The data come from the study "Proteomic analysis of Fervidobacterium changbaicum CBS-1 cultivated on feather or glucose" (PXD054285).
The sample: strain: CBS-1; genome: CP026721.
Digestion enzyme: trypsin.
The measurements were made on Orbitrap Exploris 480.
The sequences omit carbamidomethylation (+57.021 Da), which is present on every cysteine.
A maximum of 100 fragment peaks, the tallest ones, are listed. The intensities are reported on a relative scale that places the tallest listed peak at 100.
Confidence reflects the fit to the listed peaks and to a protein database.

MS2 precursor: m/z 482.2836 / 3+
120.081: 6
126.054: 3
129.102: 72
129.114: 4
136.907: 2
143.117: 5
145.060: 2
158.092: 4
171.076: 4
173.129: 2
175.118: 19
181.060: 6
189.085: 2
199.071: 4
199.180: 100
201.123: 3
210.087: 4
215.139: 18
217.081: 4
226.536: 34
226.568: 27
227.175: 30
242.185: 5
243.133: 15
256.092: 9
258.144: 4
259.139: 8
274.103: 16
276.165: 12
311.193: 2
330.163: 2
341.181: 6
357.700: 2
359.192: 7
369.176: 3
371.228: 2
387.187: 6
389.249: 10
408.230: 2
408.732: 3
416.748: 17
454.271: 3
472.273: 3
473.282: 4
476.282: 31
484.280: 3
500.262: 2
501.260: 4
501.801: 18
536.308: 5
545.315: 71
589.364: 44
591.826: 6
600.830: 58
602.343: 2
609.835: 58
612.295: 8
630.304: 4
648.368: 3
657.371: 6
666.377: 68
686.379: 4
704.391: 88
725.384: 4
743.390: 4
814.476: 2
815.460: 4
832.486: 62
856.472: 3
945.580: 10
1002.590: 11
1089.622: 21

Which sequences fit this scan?
ILESGLKDLSITR
Estimated probability: 99%

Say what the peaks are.
m/z 175.118: y1
m/z 276.165: y2
m/z 389.249: y3
m/z 476.282: y4
m/z 589.364: y5
m/z 704.391: y6
m/z 832.486: y7
m/z 416.748: y7 2+
m/z 1002.590: y9
m/z 501.801: y9 2+
m/z 1089.622: y10
m/z 545.315: y10 2+
m/z 609.835: y11 2+
m/z 666.377: y12 2+
m/z 227.175: b2
m/z 371.228: b7 2+
m/z 856.472: b8
m/z 158.092: y1-NH3
m/z 259.139: y2-NH3
m/z 686.379: y6-H2O
m/z 814.476: y7-H2O
m/z 815.460: y7-NH3
m/z 408.230: y7-NH3 2+
m/z 536.308: y10-H2O 2+
m/z 600.830: y11-H2O 2+
m/z 657.371: y12-H2O 2+
m/z 199.180: a2
m/z 145.060: int(SG)
m/z 173.129: int(LS-CO)
m/z 189.085: int(ES-CO)
m/z 199.071: int(ES-H2O)
m/z 201.123: int(LS)
m/z 215.139: int(IT)
m/z 217.081: int(ES)
m/z 242.185: int(LK)
m/z 243.133: int(LE)
m/z 256.092: int(ESG-H2O)
m/z 258.144: int(SGL)
m/z 274.103: int(ESG)
m/z 330.163: int(LES)
m/z 387.187: int(LESG)
m/z 129.114: immonium R